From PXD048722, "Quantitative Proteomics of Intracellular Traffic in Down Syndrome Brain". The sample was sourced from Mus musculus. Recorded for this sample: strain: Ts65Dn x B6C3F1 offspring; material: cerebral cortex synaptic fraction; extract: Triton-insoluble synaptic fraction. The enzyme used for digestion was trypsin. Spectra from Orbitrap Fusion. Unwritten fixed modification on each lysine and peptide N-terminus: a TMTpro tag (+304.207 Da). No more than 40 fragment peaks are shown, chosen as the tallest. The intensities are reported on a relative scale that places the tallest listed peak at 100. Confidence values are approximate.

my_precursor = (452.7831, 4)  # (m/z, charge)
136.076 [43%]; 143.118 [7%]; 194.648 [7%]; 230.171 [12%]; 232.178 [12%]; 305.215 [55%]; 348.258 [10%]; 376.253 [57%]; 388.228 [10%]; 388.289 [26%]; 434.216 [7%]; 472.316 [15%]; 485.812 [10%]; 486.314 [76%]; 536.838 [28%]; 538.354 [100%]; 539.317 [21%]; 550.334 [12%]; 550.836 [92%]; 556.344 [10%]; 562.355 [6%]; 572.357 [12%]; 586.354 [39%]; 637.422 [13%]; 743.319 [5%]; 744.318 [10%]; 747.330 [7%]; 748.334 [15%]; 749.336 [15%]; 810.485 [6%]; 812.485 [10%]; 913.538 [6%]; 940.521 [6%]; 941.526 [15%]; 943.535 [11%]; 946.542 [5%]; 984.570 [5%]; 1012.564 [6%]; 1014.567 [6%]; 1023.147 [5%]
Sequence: AYKEAVSK (confidence 99%)
Modified residues: only the fixed ones; Calculated mass: 1807.1025 Da; Bonds covered: 6 of 7; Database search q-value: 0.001; Protein match: Transcription factor A, mitochondrial (Tfam, P40630); Protein's organism: Mus musculus; Observed mass: 1807.103 Da
Fragment annotation: 538.35 = y2, 637.42 = y3, 376.25 = b1, 539.32 = b2, 486.31 = b3²⁺, 550.84 = b4²⁺, 586.35 = b5²⁺, 348.26 = a1, 562.36 = int KE, 136.08 = immonium Y, 305.22 = tag ion